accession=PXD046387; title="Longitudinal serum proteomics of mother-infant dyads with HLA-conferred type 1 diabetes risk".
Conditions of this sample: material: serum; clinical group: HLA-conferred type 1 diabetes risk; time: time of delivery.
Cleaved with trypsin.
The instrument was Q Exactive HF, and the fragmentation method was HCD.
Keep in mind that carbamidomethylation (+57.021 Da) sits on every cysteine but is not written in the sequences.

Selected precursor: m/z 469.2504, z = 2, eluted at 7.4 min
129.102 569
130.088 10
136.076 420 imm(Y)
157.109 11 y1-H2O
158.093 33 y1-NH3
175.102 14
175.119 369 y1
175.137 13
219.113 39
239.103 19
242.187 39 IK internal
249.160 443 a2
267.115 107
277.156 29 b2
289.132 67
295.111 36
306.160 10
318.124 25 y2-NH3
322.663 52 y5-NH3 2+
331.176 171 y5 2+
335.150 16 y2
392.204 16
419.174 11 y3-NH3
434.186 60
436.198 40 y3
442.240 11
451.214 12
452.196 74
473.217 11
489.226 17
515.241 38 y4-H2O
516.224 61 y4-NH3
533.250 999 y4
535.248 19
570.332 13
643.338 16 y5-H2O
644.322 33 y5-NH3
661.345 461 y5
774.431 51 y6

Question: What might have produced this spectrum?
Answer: YIKPTCR (confidence 0.99)